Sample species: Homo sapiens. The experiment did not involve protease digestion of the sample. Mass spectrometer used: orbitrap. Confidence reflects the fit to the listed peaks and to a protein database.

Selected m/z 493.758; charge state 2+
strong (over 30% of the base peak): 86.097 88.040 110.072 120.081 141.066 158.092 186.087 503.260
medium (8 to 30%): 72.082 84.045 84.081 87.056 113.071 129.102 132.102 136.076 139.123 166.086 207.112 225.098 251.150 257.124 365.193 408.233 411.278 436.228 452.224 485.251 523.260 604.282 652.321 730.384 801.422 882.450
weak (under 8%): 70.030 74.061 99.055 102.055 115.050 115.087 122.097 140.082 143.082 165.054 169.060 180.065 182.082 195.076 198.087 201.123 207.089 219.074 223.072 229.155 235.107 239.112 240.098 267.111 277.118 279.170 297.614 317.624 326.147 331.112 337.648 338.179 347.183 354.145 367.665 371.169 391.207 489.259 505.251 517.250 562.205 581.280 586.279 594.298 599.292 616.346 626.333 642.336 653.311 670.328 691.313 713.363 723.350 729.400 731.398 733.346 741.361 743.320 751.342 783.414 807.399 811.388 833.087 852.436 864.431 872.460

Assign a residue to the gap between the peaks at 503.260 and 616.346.
The match is leucine or isoleucine (L/I): gap 113.086, residue mass 113.084.

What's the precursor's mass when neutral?
985.501 Da, found by subtracting 1.00728 from the m/z and multiplying the difference by 2.

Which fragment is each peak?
{"y1 +I": 132.102, "y2 +F": 279.170, "y4 +HS": 503.260, "y5 +I": 616.346, "y6 +N": 730.384, "y7 +A": 801.422, "y8 +A": 872.460, "b2 +NA": 186.087, "b3 +A": 257.124, "b4 +N": 371.169, "y4-H2O": 485.251, "y6-NH3": 713.363, "y7-H2O": 783.414, "b2-NH3": 169.060, "b3-H2O": 239.112, "b3-NH3": 240.098, "b4-NH3": 354.145, "b6-NH3": 604.282, "b7-NH3": 691.313, "a1": 87.056, "a2": 158.092, "internal AA-CO": 115.087, "internal AA": 143.082, "internal HS-H2O": 207.089, "internal SF-CO": 207.112, "internal HS": 225.098, "internal SF": 235.107, "internal IH": 251.150, "internal IHS": 338.179, "internal NIH": 365.193, "internal ANIH": 436.228, "internal NIHS": 452.224, "imm(L/I)": 86.097, "imm(H)": 110.072, "imm(F)": 120.081}

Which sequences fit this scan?
* NAANIHSFI | secure